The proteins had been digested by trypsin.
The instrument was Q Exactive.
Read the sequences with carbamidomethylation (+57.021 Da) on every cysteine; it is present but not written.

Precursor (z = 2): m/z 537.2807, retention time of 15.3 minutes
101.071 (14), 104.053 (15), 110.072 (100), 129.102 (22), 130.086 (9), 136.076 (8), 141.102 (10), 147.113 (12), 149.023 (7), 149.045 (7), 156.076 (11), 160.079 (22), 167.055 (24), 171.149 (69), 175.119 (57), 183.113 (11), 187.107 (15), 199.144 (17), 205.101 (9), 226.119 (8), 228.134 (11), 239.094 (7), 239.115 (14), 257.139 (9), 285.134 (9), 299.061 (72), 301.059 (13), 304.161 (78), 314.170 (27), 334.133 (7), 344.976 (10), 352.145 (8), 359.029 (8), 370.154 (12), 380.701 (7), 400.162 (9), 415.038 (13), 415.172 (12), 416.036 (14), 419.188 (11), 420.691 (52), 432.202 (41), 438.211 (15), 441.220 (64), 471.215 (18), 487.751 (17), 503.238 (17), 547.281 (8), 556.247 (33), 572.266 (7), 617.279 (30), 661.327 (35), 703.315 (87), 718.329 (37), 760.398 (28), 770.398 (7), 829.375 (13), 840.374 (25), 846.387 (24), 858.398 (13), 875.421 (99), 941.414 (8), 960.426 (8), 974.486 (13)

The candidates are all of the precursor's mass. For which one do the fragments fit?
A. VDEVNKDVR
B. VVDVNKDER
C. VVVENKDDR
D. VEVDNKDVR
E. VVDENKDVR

Answer: B

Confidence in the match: 0.99
Identified fragments: 171.149 = a2; 175.119 = y1; 199.144 = b2; 304.161 = y2; 314.170 = b3; 380.701 = y6^2; 419.188 = y3; 438.211 = y7^2; 441.220 = b8-18^2; 487.751 = y8^2; 547.281 = y4; 661.327 = y5; 760.398 = y6; 770.398 = b7; 858.398 = y7-17; 875.421 = y7; 974.486 = y8